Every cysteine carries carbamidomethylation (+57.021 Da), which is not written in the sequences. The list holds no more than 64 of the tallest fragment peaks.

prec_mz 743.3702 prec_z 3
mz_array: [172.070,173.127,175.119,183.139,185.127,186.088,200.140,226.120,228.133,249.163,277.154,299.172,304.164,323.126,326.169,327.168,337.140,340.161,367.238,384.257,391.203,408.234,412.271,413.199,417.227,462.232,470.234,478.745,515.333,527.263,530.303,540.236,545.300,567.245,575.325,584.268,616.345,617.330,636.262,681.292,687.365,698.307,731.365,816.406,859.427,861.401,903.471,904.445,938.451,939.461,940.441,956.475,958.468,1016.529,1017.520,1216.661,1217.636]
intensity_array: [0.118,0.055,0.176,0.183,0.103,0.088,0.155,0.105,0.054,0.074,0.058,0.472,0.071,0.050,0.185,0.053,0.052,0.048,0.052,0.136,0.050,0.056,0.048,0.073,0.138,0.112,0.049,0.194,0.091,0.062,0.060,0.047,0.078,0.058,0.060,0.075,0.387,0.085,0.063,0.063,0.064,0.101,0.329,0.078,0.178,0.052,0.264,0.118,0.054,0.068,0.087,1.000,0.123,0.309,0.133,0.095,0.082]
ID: IANIYPLDSNGNPQDAQLER
Confidence: 0.99
Modified residues: none
Calculated mass: 2227.0869 Da
Mass error: +0.8 ppm
Bonds covered: 10 of 19
Protein: Cell wall-associated serine protease PrtA (prtA, A0A0H2ZRA8)
Protein positions: 1034-1053
Taxon: Streptococcus pneumoniae
Measured neutral mass: 2227.089 Da
Residues whose order the peaks leave open: I1-A2, I4-Y5, P6-N12, Q17-L18
Peak labels: 956.475 -> y8, 299.172 -> b3, 616.345 -> y5, 731.365 -> y6, 478.745 -> y8^2, 326.169 -> internal-PLD, 859.427 -> y7, 175.119 -> y1, 200.140 -> internal-NI-28, 172.070 -> internal-NG, 462.232 -> internal-ANIY, 226.120 -> internal-PQ, 185.127 -> b2, 186.088 -> internal-AN, 545.300 -> y4, 584.268 -> internal-PLDSNG, 304.164 -> y2, 939.461 -> y8-17, 575.325 -> b5, 277.154 -> internal-IY, 228.133 -> internal-NI, 938.451 -> y8-18, 470.234 -> y8-17^2, 340.161 -> internal-NPQ

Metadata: Organisms in this study: Streptococcus pneumoniae TIGR4 and Streptococcus pneumoniae D39. Cell lysates of Streptococcus pneumoniae strains TIGR4, a TIGR4 prp deletion mutant and D39 were fractionated by size-exclusion chromatography to identify an unknown protease. Protein bands from SDS-PAGE of the collected fractions were excised and identified by LC-MS/MS. The proteins had been digested by trypsin. The mass spectrometer used for acquisition was Q Exactive HF.